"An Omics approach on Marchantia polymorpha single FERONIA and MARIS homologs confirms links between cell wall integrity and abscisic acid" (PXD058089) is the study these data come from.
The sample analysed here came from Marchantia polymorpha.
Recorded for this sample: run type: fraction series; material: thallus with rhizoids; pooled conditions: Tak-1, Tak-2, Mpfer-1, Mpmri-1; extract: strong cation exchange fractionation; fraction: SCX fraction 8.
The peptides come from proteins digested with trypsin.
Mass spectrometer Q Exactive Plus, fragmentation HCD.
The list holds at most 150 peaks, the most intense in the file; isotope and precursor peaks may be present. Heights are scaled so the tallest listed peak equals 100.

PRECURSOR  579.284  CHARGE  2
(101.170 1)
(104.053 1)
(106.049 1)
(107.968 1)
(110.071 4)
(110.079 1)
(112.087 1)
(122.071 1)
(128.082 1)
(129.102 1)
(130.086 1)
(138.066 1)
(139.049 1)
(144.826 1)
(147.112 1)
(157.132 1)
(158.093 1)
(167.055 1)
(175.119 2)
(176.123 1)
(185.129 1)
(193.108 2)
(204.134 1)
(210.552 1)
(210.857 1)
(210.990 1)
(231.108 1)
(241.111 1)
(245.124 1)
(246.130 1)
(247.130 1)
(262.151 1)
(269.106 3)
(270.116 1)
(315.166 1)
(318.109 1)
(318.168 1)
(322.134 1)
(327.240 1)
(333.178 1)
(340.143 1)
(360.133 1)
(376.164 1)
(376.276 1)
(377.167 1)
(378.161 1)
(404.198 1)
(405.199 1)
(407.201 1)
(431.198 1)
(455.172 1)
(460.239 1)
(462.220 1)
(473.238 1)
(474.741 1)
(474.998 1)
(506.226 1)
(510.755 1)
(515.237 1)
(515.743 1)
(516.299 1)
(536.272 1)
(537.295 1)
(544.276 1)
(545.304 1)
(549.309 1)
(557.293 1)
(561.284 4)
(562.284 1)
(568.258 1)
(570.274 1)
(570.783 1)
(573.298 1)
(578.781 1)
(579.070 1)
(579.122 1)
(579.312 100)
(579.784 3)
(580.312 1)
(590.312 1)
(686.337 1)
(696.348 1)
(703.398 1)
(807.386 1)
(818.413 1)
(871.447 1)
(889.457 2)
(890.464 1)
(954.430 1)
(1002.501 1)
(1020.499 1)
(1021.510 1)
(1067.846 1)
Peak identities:
147.112: y1
204.134: y2
333.178: y3
462.220: y4
590.312: y5
703.398: y6
818.413: y7
889.457: y8
1020.499: y9
510.755: y9++
269.106: b2
340.143: b3
455.172: b4
568.258: b5
696.348: b6
954.430: b8
506.226: b9++
129.102: y1-H2O
130.086: y1-NH3
315.166: y3-H2O
871.447: y8-H2O
1002.501: y9-H2O
322.134: b3-H2O
807.386: b7-H2O
404.198: b7-H2O++
241.111: a2
570.274: p-H2O++
318.109: internal MAD
431.198: internal MADL
104.053: immonium M
110.071: immonium H
890.464: y8 iso1
1021.510: y9 iso1
Candidate: HMADLKEEGK
Est. probability: 99%
Close rivals: none found
Formula: C48H80N14O17S | Monoisotopic mass: 1156.5547 Da | Cleavages seen: 9 of 9 | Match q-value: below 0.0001 | From protein: NADP-dependent oxidoreductase domain-containing protein (AXG93_829s1090, A0A176W212) | Residues: 196-205 | Taxon: Marchantia polymorpha | Measured neutral mass: 1156.553 Da | Stretches of unproven order: none